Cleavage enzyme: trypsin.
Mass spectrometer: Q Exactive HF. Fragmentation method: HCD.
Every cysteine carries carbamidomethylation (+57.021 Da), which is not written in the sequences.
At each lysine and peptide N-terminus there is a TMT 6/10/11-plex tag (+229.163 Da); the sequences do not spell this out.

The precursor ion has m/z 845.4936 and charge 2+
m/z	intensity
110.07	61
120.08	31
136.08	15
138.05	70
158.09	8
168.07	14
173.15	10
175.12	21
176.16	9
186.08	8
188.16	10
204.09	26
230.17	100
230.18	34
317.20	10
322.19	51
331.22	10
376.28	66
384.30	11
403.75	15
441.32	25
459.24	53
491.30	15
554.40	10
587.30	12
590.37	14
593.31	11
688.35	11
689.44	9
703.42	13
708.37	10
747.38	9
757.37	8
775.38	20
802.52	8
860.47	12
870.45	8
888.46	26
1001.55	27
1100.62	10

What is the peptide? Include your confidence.
GGDQTSLLVVDK (99%)

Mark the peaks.
230.17 [tag ion] | 376.28 [y1] | 459.24 [b3] | 491.30 [y2] | 587.30 [b4] | 590.37 [y3] | 688.35 [b5] | 689.44 [y4] | 747.38 [a6] | 757.37 [b6-H2O] | 775.38 [b6] | 802.52 [y5] | 860.47 [a7] | 870.45 [b7-H2O] | 888.46 [b7] | 1001.55 [b8] | 1100.62 [b9]